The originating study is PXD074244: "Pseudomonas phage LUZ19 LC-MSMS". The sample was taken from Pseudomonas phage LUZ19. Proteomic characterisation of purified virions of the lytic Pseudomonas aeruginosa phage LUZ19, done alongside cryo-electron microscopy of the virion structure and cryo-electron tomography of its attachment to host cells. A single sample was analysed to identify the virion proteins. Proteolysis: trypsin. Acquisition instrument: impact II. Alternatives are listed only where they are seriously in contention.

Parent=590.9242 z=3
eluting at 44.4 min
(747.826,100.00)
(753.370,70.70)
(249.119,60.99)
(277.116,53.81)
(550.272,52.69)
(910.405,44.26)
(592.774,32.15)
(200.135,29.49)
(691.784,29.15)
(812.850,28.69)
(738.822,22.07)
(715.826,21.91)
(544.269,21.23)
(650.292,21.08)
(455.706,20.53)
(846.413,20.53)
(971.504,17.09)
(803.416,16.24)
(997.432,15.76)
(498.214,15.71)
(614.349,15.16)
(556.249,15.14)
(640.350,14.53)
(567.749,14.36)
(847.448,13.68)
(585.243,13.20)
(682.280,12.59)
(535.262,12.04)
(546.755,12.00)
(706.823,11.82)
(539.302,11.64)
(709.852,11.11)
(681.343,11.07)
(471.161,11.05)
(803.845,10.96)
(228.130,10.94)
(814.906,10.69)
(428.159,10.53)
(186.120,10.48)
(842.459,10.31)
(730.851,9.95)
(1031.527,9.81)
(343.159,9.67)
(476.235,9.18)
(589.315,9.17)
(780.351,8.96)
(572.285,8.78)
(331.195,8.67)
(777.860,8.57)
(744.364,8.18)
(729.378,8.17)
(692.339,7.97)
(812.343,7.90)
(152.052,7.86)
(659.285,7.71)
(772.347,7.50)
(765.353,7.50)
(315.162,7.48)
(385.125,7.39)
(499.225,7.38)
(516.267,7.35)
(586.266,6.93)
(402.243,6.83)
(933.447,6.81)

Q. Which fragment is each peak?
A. 535.262 -> y4 | 650.292 -> y5 +D | 910.405 -> y7 +PY | 455.706 -> y7 2+ | 997.432 -> y8 +S | 499.225 -> y8 2+ | 567.749 -> y9 2+ +H | 747.826 -> y12 2+ +LSC(cam) | 812.343 -> y13 2+ +E | 277.116 -> b2 +FE | 682.280 -> y11-H2O 2+ | 715.826 -> y12-CH4SO 2+ | 738.822 -> y12-H2O 2+ | 803.845 -> y13-NH3 2+ | 249.119 -> a2 | 585.243 -> precursor-NH3 3+ | 385.125 -> SC(cam)H internal | 498.214 -> LSC(cam)H internal

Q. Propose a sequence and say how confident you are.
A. FELSC(cam)HSPYDM(ox)NVR 99%

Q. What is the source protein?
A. Tail tubular protein B (gp34, A9J7C0), residues 798 to 811.

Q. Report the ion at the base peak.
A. The ion observed at m/z 747.826 is y12 2+. It represents the last 12 residues (LSCHSPYDMNVR), charge 2+.